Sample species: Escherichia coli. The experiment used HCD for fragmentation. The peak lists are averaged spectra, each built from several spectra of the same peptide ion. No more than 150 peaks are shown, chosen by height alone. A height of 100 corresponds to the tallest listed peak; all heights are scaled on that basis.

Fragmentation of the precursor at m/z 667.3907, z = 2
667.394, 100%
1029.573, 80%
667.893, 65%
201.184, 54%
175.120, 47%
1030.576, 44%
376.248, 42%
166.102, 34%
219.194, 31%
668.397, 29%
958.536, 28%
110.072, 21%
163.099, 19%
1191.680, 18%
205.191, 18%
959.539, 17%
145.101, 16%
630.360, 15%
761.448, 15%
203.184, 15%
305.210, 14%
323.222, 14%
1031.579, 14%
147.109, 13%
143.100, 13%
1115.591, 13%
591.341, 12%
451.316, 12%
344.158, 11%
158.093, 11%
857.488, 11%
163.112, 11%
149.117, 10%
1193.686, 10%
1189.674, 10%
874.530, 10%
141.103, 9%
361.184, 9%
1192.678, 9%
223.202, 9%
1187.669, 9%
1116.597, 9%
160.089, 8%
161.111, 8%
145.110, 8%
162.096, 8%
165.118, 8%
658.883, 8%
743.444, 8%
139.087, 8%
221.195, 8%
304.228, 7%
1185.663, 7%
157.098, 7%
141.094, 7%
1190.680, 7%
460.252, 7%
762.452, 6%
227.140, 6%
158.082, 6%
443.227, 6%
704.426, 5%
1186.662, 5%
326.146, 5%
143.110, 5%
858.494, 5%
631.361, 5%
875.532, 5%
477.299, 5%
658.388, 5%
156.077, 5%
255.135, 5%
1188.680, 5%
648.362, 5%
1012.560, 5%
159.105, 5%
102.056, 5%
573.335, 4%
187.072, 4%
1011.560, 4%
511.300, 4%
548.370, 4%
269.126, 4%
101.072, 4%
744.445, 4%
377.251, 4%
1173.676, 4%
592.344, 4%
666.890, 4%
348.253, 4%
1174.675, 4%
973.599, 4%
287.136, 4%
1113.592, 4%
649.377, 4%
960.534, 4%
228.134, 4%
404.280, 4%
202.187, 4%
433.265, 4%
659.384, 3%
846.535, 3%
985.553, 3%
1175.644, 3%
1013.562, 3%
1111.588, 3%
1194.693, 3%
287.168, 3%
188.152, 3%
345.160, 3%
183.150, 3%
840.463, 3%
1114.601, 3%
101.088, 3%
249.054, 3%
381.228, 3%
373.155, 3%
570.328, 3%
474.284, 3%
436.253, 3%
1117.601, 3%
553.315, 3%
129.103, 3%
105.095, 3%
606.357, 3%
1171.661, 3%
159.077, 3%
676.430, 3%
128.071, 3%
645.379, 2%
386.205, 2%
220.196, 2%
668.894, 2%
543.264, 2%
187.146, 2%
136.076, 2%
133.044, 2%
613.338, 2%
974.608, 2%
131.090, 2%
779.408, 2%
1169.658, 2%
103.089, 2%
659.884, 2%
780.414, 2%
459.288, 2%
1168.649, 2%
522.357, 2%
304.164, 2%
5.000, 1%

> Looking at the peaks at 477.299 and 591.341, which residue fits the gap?
A difference of 114.042 is observed; it matches asparagine (N), residue mass 114.043.

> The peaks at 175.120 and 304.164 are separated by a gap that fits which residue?
For a gap of 129.044, the match is glutamate (E), with residue mass 129.043.

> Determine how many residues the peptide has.
10 residues.

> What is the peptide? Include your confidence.
(+304.21)-ATNLGLVGER
Conf.: 0.99

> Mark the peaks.
- 102.056: imm. E
- 158.093: y1-NH3
- 175.120: y1
- 287.136: y2-NH3
- 287.168: y5²⁺
- 304.164: y2
- 305.210: whole tag
- 344.158: y3-NH3
- 345.160: y3-NH3 13C
- 348.253: a1
- 361.184: y3
- 376.248: b1
- 377.251: b1 13C
- 386.205: TNLG internal
- 443.227: y4-NH3
- 459.288: b2-H2O
- 460.252: y4
- 477.299: b2
- 573.335: y5
- 591.341: b3
- 592.344: b3 13C
- 613.338: y6-NH3
- 630.360: y6
- 631.361: y6 13C
- 658.388: precursor-H2O²⁺
- 658.883: precursor-NH3²⁺
- 659.384: precursor-NH3²⁺ 13C
- 659.884: precursor-NH3²⁺ 13C2
- 667.394: precursor²⁺
- 667.893: precursor²⁺ 13C
- 668.397: precursor²⁺ 13C2
- 668.894: precursor²⁺ 13C3
- 676.430: a4
- 704.426: b4
- 743.444: y7
- 744.445: y7 13C
- 761.448: b5
- 762.452: b5 13C
- 840.463: y8-NH3
- 846.535: a6
- 857.488: y8
- 858.494: y8 13C
- 874.530: b6
- 875.532: b6 13C
- 958.536: y9
- 959.539: y9 13C
- 960.534: y9 13C2
- 973.599: b7
- 974.608: b7 13C

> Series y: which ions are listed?
y1, y2, y3, y4, y5, y6, y7, y8 and y9.